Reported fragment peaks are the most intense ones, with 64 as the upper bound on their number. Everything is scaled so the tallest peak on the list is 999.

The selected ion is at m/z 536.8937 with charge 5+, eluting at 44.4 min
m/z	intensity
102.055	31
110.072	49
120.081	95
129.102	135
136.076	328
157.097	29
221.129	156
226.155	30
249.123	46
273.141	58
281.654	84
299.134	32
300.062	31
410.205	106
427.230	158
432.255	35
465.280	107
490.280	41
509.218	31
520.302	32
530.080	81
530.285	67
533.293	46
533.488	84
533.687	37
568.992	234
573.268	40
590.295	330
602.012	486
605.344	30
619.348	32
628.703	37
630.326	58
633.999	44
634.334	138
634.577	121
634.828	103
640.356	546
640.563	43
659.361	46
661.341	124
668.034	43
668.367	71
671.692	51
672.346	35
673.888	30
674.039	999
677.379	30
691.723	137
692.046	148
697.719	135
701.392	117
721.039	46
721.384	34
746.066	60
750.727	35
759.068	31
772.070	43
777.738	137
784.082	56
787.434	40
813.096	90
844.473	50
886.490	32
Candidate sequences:
1. KPSNYATDVFRPLFDRLEVLSGR (0.99)
PTMs: none
Chemical formula: C121H190N34O35
Mass error: +7.0 ppm
Bond coverage: 11 of 22
From protein: Alanine--tRNA ligase (alaS, B2UKT4)
Position in protein: 264-286
Residues the ladder does not order: K1-P2, F10-R11, P12-D15, R16-V19, L20-R23
Interpreted peaks:
102.055	31	immonium E
110.072	49	?
120.081	95	immonium F
129.102	135	?
136.076	328	immonium Y
157.097	29	b3^2
221.129	156	?
226.155	30	b2
249.123	46	?
273.141	58	?
281.654	84	?
299.134	32	internal PSN
300.062	31	?
410.205	106	b4-NH3
427.230	158	b4
432.255	35	y4
465.280	107	y8^2
490.280	41	?
509.218	31	?
520.302	32	?
530.080	81	?
530.285	67	?
533.293	46	precursor-H2O^5
533.488	84	precursor-NH3^5
533.687	37	precursor-NH3^5 13C
568.992	234	y14^3
573.268	40	b5-NH3
590.295	330	b5
602.012	486	y15^3
605.344	30	?
619.348	32	?
628.703	37	?
630.326	58	?
633.999	44	?
634.334	138	?
634.577	121	?
634.828	103	?
640.356	546	y16^3
640.563	43	?
659.361	46	?
661.341	124	?
668.034	43	?
668.367	71	?
671.692	51	?
672.346	35	?
673.888	30	?
674.039	999	y17^3
677.379	30	?
691.723	137	?
692.046	148	?
697.719	135	y18^3
701.392	117	y12^2
721.039	46	?
721.384	34	?
746.066	60	?
750.727	35	?
759.068	31	?
772.070	43	?
777.738	137	?
784.082	56	?
787.434	40	?
813.096	90	?
844.473	50	y14-NH3^2
886.490	32	?

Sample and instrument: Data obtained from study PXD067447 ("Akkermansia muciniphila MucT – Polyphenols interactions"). Derived from Akkermansia muciniphila ATCC BAA-835. Sample conditions: strain: MucT (ATCC BAA-835); material: cells; medium: basal medium; treatment: vehicle control; time: 12 h. The digesting enzyme was trypsin. Instrument used: Orbitrap Exploris 480. Fragmentation used: HCD.